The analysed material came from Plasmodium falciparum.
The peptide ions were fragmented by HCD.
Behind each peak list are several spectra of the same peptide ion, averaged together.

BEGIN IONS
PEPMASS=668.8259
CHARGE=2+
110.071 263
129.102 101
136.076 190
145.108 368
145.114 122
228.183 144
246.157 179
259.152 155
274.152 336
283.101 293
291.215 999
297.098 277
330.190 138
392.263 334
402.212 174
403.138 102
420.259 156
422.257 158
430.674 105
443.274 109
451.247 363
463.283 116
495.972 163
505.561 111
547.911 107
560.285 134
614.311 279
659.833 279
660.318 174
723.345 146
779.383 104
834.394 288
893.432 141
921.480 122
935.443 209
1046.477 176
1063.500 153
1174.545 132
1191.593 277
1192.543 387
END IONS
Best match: [iTRAQ4plex]-EQTGYYC[Carbamidomethyl]K[iTRAQ4plex]
How sure: 0.99
Molecular formula: C53[13C]6H89N13[15N]2O18S; Monoisotopic mass: 1335.6373 Da; Bonds covered: 7 of 7
Interpreted peaks: y1+ 291.215, whole tag 145.108, y2+ 451.247, b1+ 274.152, y5+ 834.394, y3+ 614.311, y6+ 935.443, immonium Y 136.076, a1+ 246.157, b2+ 402.212, parent-NH3++ 660.318, y7+ 1063.500, b5+ 723.345, b4+ 560.285